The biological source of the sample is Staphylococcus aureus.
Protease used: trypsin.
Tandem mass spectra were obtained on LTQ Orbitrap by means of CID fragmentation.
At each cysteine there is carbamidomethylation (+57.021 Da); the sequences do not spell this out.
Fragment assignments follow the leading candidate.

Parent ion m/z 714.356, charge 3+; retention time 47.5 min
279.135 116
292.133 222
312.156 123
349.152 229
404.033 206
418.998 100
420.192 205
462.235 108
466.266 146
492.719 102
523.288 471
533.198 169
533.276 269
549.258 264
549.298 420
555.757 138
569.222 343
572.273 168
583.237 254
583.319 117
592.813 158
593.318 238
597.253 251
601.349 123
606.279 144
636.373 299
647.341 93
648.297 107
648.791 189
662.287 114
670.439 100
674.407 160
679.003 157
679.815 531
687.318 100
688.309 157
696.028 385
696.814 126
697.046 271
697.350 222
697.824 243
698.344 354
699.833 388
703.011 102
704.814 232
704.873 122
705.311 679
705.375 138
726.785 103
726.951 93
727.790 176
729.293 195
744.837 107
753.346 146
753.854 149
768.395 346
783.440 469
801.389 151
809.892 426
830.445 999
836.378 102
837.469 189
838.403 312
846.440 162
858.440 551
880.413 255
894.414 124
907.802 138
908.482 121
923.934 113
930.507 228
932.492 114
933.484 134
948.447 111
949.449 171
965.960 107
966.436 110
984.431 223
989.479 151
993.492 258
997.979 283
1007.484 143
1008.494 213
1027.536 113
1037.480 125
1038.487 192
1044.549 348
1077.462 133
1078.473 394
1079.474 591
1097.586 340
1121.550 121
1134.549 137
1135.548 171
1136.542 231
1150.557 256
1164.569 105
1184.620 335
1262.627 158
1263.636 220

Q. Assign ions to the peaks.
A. y4+ (466.27); y5+ +G (523.29); y6+ +I (636.37); y7+ +F (783.44); y8+ +F (930.51); y9+ +N (1044.55); b9+ (984.43); b9++ (492.72); b10++ +I (549.26); b11++ +N (606.28); b12++ +F (679.82); b13++ +F (753.35); b14++ +I (809.89); b15++ +G (838.40); b17++ +GY (948.45); b18++ +V (997.98); y9-NH3+ (1027.54); b13-NH3++ (744.84); b13++ iso1 (753.85)

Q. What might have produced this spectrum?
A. DGHTLTTEEINFFIGGYVK
Match confidence: confident

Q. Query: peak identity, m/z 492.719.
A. The ion at m/z 492.719 is b9++, corresponding to the first 9 residues (DGHTLTTEE), charge 2+.

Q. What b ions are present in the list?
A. b9, b10, b11, b12, b13, b14, b15, b17 and b18.